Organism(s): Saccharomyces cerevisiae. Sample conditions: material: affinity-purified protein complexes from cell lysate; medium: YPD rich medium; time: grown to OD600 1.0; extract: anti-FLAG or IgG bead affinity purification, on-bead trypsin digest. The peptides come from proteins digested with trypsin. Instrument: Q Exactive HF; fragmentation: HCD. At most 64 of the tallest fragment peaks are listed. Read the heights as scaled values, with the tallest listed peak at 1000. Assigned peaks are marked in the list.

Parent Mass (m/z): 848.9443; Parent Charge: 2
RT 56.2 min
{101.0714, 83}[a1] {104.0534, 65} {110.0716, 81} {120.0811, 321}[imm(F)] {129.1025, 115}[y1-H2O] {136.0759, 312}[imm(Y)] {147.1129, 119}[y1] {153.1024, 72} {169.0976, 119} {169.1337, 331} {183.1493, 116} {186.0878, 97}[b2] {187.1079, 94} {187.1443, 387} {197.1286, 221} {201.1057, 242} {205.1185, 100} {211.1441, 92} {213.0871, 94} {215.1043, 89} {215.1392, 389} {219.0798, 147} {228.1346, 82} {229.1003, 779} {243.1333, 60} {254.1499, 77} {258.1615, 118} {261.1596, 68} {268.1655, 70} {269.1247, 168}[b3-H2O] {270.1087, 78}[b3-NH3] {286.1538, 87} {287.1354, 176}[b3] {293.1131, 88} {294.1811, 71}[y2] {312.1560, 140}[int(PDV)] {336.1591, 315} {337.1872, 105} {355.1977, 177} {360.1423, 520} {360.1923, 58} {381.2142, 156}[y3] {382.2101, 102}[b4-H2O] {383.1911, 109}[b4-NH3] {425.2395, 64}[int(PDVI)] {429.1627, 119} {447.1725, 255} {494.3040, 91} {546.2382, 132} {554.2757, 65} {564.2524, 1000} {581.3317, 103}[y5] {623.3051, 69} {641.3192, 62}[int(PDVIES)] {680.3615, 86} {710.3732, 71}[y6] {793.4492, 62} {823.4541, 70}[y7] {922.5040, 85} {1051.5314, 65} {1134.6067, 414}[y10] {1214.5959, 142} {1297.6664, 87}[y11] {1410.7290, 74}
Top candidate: QGTLYPDVIESISFK
How sure: very strong, 99%
Molecular formula: C78H121N17O25
Monoisotopic mass: 1695.8720 Da
Specificity: one end was not made by the enzyme
Order taken from the database: Q1-G2, P6-V8, S11-I12